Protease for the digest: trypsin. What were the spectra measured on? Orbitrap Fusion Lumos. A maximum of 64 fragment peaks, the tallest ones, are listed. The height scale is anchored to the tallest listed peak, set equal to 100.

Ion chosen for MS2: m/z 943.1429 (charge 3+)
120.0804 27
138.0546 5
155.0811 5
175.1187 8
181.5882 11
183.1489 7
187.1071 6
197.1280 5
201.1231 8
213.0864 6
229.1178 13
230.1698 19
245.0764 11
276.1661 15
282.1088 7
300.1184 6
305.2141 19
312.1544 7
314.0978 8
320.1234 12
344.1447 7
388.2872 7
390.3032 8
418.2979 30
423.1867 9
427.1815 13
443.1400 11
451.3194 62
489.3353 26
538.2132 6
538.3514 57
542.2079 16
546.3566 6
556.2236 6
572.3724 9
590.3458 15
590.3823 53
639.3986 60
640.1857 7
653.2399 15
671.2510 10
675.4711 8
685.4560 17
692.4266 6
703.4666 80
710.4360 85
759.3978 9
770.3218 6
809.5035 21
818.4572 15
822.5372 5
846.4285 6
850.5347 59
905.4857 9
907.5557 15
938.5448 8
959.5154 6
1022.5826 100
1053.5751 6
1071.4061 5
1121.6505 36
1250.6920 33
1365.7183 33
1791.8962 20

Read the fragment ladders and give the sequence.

A neutral mass of 2826.407 Da follows from the precursor at m/z 943.1429 with charge 3+.

y series read C-terminus first; origin at water plus a proton (19.018):
y1 451.3194: +432.3016 = K(+304.21)
y2 538.3514: +87.0320 = S
y3 639.3986: +101.0472 = T
y4 710.4360: +71.0374 = A
y5 809.5035: +99.0675 = V
y6 938.5448: +129.0413 = E
y7 1053.5751: +115.0303 = D
Last y ion to whole peptide (MH+): 1773.84 = an unread stretch

The b series goes from the N-terminus, and its starting value is a proton (1.007):
b1 418.2979: +417.2906 = L/I with the terminal +304.21
b2 489.3353: +71.0374 = A
b3 590.3823: +101.0470 = T
b4 703.4666: +113.0843 = L/I
b5 850.5347: +147.0681 = F
b6 907.5557: +57.0210 = G
b7 1022.5826: +115.0269 = D
b8 1121.6505: +99.0679 = V
b9 1250.6920: +129.0415 = E
b10 1365.7183: +115.0263 = D

The complement of y 1053.5751 lies 409.13 from b 1365.7183: an unread stretch

That gives [+304.2071]-LATLFGDVED<409.13>DEVATSK[+304.2071]; these steps do not settle the rest. Each L may be isoleucine.

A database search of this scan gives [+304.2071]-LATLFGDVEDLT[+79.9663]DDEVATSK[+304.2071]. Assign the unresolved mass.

The gap of 409.13 is LT[+79.9663]D, calculated 409.125.
Peptide mass: 2826.407 Da (calculated).

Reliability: 0.99
Peak labels: 451.3194 [y1], 538.3514 [y2], 639.3986 [y3], 710.4360 [y4], 809.5035 [y5], 938.5448 [y6], 1053.5751 [y7], 418.2979 [b1], 489.3353 [b2], 590.3823 [b3], 703.4666 [b4], 850.5347 [b5], 907.5557 [b6], 1022.5826 [b7], 1121.6505 [b8], 1250.6920 [b9], 1365.7183 [b10], 692.4266 [y4-H2O], 572.3724 [b3-H2O], 685.4560 [b4-H2O], 1791.8962 [b14-H3PO4], 390.3032 [a1], 675.4711 [a4], 822.5372 [a5], 201.1231 [VE-CO internal], 229.1178 [VE internal], 245.0764 [ED internal], 320.1234 [FGD internal], 344.1447 [DVE internal], 120.0804 [imm(F)], 305.2141 [cleaved tag]